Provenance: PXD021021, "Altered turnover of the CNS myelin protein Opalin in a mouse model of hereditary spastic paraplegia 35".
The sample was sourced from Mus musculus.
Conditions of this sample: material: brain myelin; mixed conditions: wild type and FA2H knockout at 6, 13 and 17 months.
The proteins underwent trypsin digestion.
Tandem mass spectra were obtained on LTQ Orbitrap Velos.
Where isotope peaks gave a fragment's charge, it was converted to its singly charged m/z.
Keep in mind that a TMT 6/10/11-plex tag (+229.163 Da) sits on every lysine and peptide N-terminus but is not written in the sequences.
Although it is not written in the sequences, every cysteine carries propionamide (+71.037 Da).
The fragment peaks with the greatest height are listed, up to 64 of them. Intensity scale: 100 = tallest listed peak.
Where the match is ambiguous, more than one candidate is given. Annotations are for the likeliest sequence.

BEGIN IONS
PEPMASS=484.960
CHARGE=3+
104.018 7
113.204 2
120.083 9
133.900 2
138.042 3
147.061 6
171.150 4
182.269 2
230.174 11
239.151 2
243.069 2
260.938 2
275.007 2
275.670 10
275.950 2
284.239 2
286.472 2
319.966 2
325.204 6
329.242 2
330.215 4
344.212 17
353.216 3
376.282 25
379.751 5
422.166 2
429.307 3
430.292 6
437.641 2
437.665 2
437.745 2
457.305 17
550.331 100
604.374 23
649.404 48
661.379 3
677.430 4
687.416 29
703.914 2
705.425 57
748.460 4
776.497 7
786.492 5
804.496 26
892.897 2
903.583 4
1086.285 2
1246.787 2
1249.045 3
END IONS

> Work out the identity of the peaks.
120.083 = F immonium; 230.174 = whole tag; 275.670 = y2++; 325.204 = y3++; 329.242 = b1; 376.282 = y1; 429.307 = a3; 457.305 = b3; 550.331 = y2; 604.374 = b4; 649.404 = y3; 677.430 = a5; 687.416 = b5-H2O; 705.425 = b5; 776.497 = a6; 804.496 = b6

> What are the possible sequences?
* VGAFTVVCK | 99%

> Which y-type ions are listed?
y1, y2 and y3.

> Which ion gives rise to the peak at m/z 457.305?
That peak, m/z 457.305, is b3: the first 3 residues (VGA), charge 1+.

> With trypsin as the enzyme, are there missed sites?
None.